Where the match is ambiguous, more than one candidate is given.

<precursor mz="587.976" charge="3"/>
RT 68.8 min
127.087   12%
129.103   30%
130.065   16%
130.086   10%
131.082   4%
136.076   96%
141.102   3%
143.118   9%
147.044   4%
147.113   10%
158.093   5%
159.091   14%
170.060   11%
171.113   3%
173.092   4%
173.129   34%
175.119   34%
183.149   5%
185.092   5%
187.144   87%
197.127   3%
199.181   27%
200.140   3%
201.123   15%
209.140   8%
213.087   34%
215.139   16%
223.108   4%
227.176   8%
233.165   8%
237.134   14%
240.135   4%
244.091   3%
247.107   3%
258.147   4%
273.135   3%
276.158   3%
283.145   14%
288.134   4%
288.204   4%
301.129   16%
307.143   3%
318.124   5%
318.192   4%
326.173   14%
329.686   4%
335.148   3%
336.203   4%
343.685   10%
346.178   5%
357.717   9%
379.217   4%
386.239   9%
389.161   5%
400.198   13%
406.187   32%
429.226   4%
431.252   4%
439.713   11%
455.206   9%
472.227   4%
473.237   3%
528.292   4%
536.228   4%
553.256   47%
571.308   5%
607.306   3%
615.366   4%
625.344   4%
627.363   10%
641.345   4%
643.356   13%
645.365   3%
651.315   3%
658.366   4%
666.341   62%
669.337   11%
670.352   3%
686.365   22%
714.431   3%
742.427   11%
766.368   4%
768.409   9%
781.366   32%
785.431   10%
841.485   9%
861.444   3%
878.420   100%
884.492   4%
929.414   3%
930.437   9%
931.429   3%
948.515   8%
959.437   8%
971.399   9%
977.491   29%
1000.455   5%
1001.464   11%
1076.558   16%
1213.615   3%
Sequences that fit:
* TLK[+43.0058]YHVVPDLFAC[+57.0215]R, probability 85%
* [+43.0058]-TLKYHVVPDLFAC[+57.0215]R, probability 5%
Too few site-determining ions to place the modification firmly.
PTMs: carbamylation on K3 and carbamidomethylation on C13
Elemental formula: C80H124N22O21S
Calculated mass: 1760.9032 Da
Share of listed intensity explained: 64%
Bond coverage: 12 of 13
Identified fragments (first sequence): 878.42 y7; 136.08 Y immonium; 187.14 a2; 666.34 y5; 553.26 y4; 175.12 y1; 213.09 internal PD; 781.37 y6; 406.19 y3; 977.49 y8; 686.37 b5; 1076.56 y9; 215.14 b2; 301.13 internal YH; 326.17 internal PDL; 237.13 internal HV; 400.20 internal YHV; 439.71 y7++; 669.34 b5-NH3; 343.69 b5++; 785.43 b6; 386.24 b3; 768.41 b6-NH3; 209.14 internal HV-CO; 389.16 y3-NH3; 158.09 y1-NH3; 185.09 internal PD-CO; 318.12 y2-NH3; 336.20 internal HVV; 472.23 internal K[+43.0058]YH; 658.37 a5; 884.49 b7; 536.23 y4-NH3; 1213.62 y10; 335.15 y2; 607.31 y10++; 473.24 internal PDLF; 273.14 internal YH-CO; 670.35 b11-NH3++; 197.13 b2-H2O

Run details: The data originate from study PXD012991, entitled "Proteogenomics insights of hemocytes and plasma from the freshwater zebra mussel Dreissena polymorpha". The material is from Dreissena polymorpha. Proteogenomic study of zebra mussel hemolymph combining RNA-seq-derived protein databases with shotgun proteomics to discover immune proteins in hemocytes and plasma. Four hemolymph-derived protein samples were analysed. Proteolytic enzyme: trypsin. Instrument = Q Exactive.